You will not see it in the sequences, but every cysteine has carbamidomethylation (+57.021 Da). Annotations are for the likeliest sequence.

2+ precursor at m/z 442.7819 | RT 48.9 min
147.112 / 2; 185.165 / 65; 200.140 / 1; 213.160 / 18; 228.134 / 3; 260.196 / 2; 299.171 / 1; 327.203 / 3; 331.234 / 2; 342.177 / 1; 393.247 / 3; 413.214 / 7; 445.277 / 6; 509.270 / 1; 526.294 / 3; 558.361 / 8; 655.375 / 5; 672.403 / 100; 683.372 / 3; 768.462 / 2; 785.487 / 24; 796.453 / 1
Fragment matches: 147.112: y1; 185.165: a2; 200.140: int IN-CO; 213.160: b2; 228.134: int IN; 260.196: y2; 299.171: int LNA; 327.203: b3; 331.234: y3; 342.177: int NLN; 393.247: y7^2; 413.214: int NLNA; 445.277: y4; 558.361: y5; 655.375: y6-NH3; 672.403: y6; 768.462: y7-NH3; 785.487: y7
Best match: VINLNALK
Estimated probability: 99%
Lower-ranked matches: none
Modifications: none
Chemical formula: C40H73N11O11
Error: +0.2 ppm
Intensity explained: 97%
From protein: Elongator complex protein 3 (elp3, O14023)
Protein positions: 30-37
Species: Schizosaccharomyces pombe

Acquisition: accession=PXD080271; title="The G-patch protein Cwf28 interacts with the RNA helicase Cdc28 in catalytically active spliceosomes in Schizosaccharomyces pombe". This one is from Schizosaccharomyces pombe. Recorded for this sample: strain: h- cwf28-TAP::KanMX4; genotype: Cwf28 C-terminally TAP-tagged; material: tandem affinity purification eluate from cells; treatment: bait: Cwf28-TAP; medium: YE + 5S, 32 °C; extract: tandem affinity purification, tryptic digest. Cleaved with trypsin. MS instrument: LTQ Orbitrap Elite | fragmentation: HCD.